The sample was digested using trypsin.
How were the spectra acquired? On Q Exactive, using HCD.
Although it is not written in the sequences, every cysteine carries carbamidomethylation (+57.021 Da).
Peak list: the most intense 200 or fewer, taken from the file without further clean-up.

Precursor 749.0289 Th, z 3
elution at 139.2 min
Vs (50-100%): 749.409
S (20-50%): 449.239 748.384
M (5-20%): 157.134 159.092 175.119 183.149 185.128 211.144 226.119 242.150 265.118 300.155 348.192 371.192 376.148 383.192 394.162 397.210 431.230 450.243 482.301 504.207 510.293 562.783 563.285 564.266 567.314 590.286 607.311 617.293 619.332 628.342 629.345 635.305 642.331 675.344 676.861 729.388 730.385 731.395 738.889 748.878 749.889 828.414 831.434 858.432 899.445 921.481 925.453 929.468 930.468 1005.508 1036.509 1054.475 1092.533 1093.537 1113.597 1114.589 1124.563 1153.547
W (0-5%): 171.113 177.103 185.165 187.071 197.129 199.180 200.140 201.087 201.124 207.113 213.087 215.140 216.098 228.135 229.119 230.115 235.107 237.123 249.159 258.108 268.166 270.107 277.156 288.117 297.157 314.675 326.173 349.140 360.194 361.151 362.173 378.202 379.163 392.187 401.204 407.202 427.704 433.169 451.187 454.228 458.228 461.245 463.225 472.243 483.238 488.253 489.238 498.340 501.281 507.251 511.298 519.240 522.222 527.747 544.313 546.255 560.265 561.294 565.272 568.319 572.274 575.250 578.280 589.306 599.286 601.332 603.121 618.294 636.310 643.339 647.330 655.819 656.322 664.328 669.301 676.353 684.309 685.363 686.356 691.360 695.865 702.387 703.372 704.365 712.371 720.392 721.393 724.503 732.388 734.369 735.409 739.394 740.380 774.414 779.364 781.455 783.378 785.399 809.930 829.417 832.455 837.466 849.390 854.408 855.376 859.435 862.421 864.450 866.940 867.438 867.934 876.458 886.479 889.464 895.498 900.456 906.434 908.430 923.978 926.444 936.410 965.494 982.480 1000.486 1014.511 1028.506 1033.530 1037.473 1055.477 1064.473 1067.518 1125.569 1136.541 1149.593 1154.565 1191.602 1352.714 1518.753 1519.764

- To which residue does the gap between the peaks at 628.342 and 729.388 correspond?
  The interval measures 101.046 and matches threonine (T), residue mass 101.048.

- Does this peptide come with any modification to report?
  No, nothing to report.

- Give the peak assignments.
  * 175.12 = y1
* 628.34 = y5
* 314.68 = y5^2
* 729.39 = y6
* 858.43 = y7
* 929.47 = y8
* 1092.53 = y9
* 1191.60 = y10
* 242.15 = b2
* 371.19 = b3
* 458.23 = b4
* 854.41 = b8
* 1054.48 = b10
* 1153.55 = b11
* 629.35 = y5 isotope
* 859.44 = y7 isotope
* 930.47 = y8 isotope
* 1055.48 = b10 isotope
* 1093.54 = y9 isotope

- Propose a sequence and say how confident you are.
  LQESPNNAAEVYAETPQLDR [99%]

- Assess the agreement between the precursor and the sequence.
  m/z (calc) = 749.0292; error = -0.4 ppm.

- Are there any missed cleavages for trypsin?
  Missed sites: 0.

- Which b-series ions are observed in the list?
  b2, b3, b4, b8, b10 and b11.

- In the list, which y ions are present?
  y1, y5, y6, y7, y8, y9 and y10.